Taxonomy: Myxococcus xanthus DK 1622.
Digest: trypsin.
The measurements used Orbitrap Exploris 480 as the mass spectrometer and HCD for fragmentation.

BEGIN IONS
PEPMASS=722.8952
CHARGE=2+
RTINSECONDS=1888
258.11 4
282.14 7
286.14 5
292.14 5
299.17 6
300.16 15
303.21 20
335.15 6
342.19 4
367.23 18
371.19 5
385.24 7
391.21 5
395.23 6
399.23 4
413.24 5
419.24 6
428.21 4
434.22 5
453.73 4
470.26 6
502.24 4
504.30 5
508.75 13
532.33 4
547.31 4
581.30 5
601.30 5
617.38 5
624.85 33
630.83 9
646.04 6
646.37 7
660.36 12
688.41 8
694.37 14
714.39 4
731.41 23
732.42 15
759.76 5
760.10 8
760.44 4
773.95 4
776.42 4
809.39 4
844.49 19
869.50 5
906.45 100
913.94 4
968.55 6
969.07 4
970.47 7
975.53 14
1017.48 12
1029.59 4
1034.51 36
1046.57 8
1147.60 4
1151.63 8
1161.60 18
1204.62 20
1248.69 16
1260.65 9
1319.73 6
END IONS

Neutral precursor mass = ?
(m/z − 1.00728) × 2 = 1443.776 Da.

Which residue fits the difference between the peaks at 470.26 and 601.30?
Taking the difference yields 131.04, in agreement with methionine (M), residue mass 131.04.

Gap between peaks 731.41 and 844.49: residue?
Subtraction gives 113.08, which matches the residue mass of leucine or isoleucine (L/I) (113.08).

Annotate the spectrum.
int VDA 286.14
y2 303.21
b4 399.23
b5 470.26
y10++ 581.30
b6 601.30
y11++ 630.83
y5 660.36
b7 714.39
y6 731.41
y7 844.49
y8 975.53
y9 1046.57
y10 1161.60
y11 1260.65

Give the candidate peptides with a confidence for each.
ALVDAMIAEIDKR
Certainty: 99%
Probable co-eluting peptide: EIGIQPDFLVC(cam)R (2+), giving b3 300.16, y2 335.15, b4 413.24, y3 434.22, y5 694.37, y7 906.45, y8 1034.51, y10 1204.62